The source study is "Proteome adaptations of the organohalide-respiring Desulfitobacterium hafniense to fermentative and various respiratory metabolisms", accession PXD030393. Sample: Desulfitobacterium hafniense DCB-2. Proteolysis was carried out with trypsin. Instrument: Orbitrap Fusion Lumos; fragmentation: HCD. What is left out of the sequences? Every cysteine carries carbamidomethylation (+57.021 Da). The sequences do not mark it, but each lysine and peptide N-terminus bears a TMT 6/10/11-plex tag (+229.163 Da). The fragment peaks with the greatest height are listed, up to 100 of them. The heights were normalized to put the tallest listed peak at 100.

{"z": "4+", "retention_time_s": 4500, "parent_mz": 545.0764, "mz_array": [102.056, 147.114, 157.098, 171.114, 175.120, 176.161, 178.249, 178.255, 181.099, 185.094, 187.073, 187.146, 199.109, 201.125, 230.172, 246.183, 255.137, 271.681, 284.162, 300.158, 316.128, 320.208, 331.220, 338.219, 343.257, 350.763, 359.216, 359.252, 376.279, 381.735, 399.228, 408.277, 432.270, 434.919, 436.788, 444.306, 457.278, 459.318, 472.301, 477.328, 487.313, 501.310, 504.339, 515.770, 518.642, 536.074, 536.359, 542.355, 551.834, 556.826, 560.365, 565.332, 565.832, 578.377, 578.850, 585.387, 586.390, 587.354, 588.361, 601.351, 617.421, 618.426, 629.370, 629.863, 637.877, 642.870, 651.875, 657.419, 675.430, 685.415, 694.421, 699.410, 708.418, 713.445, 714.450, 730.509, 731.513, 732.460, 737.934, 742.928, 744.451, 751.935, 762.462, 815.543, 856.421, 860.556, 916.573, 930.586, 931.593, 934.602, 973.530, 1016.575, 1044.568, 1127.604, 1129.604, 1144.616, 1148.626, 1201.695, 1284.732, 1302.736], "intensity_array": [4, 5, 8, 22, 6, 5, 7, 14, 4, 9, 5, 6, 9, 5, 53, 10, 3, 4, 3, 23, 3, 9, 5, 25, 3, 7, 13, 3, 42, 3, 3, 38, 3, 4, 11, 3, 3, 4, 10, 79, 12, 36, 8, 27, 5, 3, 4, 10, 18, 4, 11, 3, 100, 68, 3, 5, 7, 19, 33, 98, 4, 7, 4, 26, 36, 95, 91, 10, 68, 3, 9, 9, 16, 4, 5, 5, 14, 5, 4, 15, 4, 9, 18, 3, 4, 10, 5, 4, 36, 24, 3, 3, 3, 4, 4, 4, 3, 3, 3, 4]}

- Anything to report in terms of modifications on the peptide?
  None to report.

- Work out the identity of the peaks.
  565.832: b6 2+; 601.351: b7 2+; 642.870: b8-H2O 2+; 651.875: b8 2+; 477.328: y2; 578.377: y3; 675.430: y4; 230.172: cleaved tag; 376.279: y1; 408.277: b3 2+; 501.310: b5 2+; 338.219: y4 2+; 300.158: int(PTT); 171.114: int(PT-CO); 762.462: y5; 708.418: b9 2+; 742.928: b10-H2O 2+; 436.788: b4 2+; 560.365: y3-H2O; 657.419: y4-H2O; 185.094: int(SP); 199.109: int(PT); 699.410: b9-H2O 2+; 751.935: b10 2+; 157.098: int(SP-CO); 350.763: b2 2+; 187.073: int(GE); 201.125: int(LS); 459.318: y2-H2O; 181.099: int(PT-H2O); 556.826: b6-H2O 2+; 1302.736: b8; 102.056: imm. E; 744.451: y5-H2O; 359.252: y1-NH3; 1284.732: b8-H2O; 343.257: b1; 381.735: y5 2+; 1201.695: b7; 399.228: int(TLSP); 815.543: b3

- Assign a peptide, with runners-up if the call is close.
  LKDGEEATLSPTTK
Probability: 99%
Other possibilities: none found

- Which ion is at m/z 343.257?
  m/z 343.257 is due to b1, that is, the first residue (L), charge 1+.